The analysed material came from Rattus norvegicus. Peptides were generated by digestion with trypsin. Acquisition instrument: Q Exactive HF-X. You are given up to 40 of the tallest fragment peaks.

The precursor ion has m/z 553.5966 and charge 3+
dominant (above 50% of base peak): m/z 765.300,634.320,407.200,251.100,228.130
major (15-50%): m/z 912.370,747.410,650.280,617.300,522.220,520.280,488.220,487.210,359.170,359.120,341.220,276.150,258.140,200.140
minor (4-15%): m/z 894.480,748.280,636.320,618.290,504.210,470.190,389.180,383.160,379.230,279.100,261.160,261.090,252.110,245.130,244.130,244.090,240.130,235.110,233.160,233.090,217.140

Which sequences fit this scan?
DYKDQDFLNLMEK
Probability correct: 0.99

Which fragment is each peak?
244.130: internal KD; 245.130: internal LM; 251.100: a2; 258.140: y2-H2O; 261.090: b2-H2O; 261.160: internal FL; 276.150: y2; 279.100: b2; 341.220: internal LNL; 359.120: internal DQD; 383.160: b6 2+; 389.180: b3-H2O; 407.200: b3; 488.220: internal NLME; 504.210: b4-H2O; 520.280: y4; 522.220: b4; 617.300: y5-NH3; 618.290: b10-NH3 2+; 634.320: y5; 650.280: b5; 747.410: y6; 748.280: b6-NH3; 765.300: b6; 894.480: y7; 912.370: b7

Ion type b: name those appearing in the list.
b2, b3, b4, b5, b6 and b7.

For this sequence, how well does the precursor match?
The error is +1.3 ppm relative to the theoretical m/z of 553.5959.

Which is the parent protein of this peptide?
Cytochrome P450 2C6 (Cyp2c6, P05178), residues 188 to 200 (not unique: other genes encoding it, 4).